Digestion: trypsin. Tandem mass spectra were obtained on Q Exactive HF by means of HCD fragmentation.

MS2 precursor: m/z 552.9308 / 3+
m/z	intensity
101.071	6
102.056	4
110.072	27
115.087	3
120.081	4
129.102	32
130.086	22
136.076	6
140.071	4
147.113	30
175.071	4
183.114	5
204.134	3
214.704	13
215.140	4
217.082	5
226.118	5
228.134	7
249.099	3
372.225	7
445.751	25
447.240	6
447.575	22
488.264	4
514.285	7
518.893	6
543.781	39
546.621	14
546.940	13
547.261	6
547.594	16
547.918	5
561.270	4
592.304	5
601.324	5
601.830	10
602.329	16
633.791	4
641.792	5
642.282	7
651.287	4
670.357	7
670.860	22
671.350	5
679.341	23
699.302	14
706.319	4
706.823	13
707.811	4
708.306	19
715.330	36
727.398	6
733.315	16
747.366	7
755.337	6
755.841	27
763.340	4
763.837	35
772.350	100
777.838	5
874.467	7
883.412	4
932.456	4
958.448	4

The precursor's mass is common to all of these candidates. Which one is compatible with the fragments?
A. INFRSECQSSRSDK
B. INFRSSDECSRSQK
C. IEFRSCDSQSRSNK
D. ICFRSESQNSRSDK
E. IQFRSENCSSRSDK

A - INFRSECQSSRSDK. How many b and y ions match? 8 for A, 6 for B, 3 for C, 4 for D and 5 for E.

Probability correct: 0.99
Labelled peaks: imm. Q 101.071, imm. E 102.056, imm. F 120.081, y1-H2O 129.102, y1-NH3 130.086, y1 147.113, int SS 175.071, int SE 217.082, b2 228.134, b4-NH3 514.285, p-NH3(3+) 547.261, y5 592.304, y11(2+) 641.792, y6 679.341, y12-H2O(2+) 706.319, y12-NH3(2+) 706.823, y12(2+) 715.330, b13(2+) 755.841, y13-H2O(2+) 763.340, y13-NH3(2+) 763.837, y13(2+) 772.350